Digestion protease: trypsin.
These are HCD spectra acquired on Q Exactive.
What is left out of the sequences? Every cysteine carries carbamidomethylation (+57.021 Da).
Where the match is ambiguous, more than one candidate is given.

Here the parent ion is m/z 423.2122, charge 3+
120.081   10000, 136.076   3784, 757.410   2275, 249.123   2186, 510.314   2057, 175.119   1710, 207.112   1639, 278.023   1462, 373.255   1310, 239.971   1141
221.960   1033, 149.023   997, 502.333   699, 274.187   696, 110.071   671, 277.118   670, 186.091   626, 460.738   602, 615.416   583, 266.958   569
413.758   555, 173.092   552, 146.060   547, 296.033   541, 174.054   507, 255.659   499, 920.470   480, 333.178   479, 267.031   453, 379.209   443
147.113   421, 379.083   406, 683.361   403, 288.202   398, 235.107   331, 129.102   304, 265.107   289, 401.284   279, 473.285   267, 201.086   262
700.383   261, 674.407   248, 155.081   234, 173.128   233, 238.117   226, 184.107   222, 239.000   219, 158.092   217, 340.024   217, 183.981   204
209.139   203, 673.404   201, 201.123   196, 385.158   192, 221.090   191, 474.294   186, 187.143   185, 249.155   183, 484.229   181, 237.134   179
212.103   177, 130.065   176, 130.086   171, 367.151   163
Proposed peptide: FEAYGW(kyn)HVVR
Est. probability: 90%
Calculated monoisotopic mass: 1266.6146 Da
Precursor mass error: +0.2 ppm
Matched intensity: 67%
Bond coverage: 8 of 9
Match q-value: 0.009
Measured neutral mass: 1266.615 Da
Annotation:
120.081   10000 (immonium F), 136.076   3784 (immonium Y), 757.410   2275 (y6), 249.123   2186 (a2), 510.314   2057 (y4), 175.119   1710 (y1), 207.112   1639 (int. AY-CO), 278.023   1462 (none), 373.255   1310 (y3), 239.971   1141 (none)
221.960   1033 (none), 149.023   997 (none), 502.333   699 (none), 274.187   696 (y2), 110.071   671 (immonium H), 277.118   670 (b2), 186.091   626 (none), 460.738   602 (y7++), 615.416   583 (none), 266.958   569 (none)
413.758   555 (none), 173.092   552 (int. EA-CO), 146.060   547 (none), 296.033   541 (none), 174.054   507 (none), 255.659   499 (y4++), 920.470   480 (y7), 333.178   479 (none), 267.031   453 (none), 379.209   443 (y6++)
147.113   421 (none), 379.083   406 (none), 683.361   403 (y5-NH3), 288.202   398 (none), 235.107   331 (int. AY), 129.102   304 (none), 265.107   289 (none), 401.284   279 (none), 473.285   267 (none), 201.086   262 (int. EA)
700.383   261 (y5), 674.407   248 (none), 155.081   234 (none), 173.128   233 (none), 238.117   226 (none), 184.107   222 (none), 239.000   219 (none), 158.092   217 (y1-NH3), 340.024   217 (none), 183.981   204 (none)
209.139   203 (int. HV-CO), 673.404   201 (none), 201.123   196 (none), 385.158   192 (int. GW(kyn)H), 221.090   191 (int. YG), 474.294   186 (none), 187.143   185 (none), 249.155   183 (none), 484.229   181 (int. GW(kyn)HV), 237.134   179 (int. HV)
212.103   177 (none), 130.065   176 (none), 130.086   171 (none), 367.151   163 (none)